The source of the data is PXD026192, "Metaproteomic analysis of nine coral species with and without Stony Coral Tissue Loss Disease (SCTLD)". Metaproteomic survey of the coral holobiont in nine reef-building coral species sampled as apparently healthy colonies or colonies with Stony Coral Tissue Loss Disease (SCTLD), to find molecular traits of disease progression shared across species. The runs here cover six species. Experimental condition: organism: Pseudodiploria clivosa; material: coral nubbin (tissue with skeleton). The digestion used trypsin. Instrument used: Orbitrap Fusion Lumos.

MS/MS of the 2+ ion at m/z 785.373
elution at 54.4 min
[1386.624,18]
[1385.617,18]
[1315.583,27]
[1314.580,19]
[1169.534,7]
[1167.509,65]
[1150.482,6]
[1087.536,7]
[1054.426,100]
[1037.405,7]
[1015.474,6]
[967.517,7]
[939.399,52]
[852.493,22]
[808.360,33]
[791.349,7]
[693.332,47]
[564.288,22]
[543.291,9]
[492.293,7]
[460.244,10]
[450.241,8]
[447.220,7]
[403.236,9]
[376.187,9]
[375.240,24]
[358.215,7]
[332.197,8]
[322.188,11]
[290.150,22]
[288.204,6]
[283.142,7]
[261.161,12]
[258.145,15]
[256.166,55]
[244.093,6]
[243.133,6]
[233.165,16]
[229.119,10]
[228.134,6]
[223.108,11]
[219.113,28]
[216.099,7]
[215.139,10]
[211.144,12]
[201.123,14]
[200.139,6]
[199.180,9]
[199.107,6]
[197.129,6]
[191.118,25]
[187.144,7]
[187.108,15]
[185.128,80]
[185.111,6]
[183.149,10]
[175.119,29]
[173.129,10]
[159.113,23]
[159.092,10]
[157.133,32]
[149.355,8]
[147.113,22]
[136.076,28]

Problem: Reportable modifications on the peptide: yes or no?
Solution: No reportable modification.

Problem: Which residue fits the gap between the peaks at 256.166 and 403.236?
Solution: Peak-to-peak difference 147.070; matches phenylalanine (F), residue mass 147.068.

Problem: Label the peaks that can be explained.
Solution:
  175.12 y1 +R
  322.19 y2 +F
  450.24 y3 +Q
  564.29 y4 +N
  693.33 y5 +E
  808.36 y6 +D
  939.40 y7 +M
  1054.43 y8 +D
  1167.51 y9 +L
  1314.58 y10 +F
  1385.62 y11 +A
  185.13 b2 +LA
  256.17 b3 +A
  403.24 b4 +F
  1037.41 y8-NH3
  1150.48 y9-NH3
  157.13 a2
  375.24 a4
  191.12 internal AF-CO
  201.12 internal LD-CO
  216.10 internal EN-CO
  219.11 internal AF
  229.12 internal LD
  233.17 internal FL-CO
  244.09 internal EN
  261.16 internal FL
  290.15 internal AAF
  332.20 internal AFL
  376.19 internal FLD
  1315.58 y10 iso1
  1386.62 y11 iso1

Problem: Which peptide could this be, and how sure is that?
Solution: LAAFLDMDENQFR [99%]

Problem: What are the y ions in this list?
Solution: y1, y2, y3, y4, y5, y6, y7, y8, y9, y10 and y11.